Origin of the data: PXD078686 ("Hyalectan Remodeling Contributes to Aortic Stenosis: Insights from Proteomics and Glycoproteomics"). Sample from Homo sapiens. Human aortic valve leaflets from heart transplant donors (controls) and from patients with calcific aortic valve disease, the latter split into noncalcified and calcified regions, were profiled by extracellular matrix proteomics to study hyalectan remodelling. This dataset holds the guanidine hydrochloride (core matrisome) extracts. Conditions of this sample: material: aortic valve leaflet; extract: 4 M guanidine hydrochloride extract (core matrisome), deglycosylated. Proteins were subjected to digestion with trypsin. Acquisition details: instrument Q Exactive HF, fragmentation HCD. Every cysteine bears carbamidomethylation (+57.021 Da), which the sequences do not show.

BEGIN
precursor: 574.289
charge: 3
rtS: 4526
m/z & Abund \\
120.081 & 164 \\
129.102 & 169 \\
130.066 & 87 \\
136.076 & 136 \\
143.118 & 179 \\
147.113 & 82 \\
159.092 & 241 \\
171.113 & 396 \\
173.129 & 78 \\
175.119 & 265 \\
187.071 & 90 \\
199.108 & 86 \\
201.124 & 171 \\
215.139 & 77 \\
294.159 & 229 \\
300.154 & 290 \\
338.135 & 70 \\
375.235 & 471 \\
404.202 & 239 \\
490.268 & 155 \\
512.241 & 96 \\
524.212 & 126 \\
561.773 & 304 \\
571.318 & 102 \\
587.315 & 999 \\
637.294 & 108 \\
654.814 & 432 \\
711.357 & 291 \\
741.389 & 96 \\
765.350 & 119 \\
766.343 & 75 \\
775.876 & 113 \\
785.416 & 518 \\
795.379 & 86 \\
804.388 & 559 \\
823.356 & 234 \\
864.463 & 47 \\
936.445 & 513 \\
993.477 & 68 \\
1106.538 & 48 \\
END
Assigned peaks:
y1 +R: 175.119
y3 +SL: 375.235
y5 +PD: 587.315
y5^2+: 294.159
y7 +PT: 785.416
y9^2+ +TD(na): 512.241
y10^2+ +V: 561.773
y11^2+ +W: 654.814
y12^2+ +L: 711.357
y13^2+ +E: 775.876
y14^2+ +G: 804.388
b2 +LG: 171.113
b3 +E: 300.154
b8: 936.445
y14-H2O^2+: 795.379
a2: 143.118
internal VT-CO: 173.129
internal GE: 187.071
internal PT: 199.108
internal VT: 201.124
internal VTD(na): 338.135
internal WVTD(na): 524.212
W immonium: 159.092
Sequences that fit:
* LGELWVTDPTPDSLR with a sodium ion in place of a proton (+21.982 Da); the site is not settled (very likely)
Source protein: Tenascin-X (TNXB, P22105)
Taxon: Homo sapiens
Observed mass: 1719.845 Da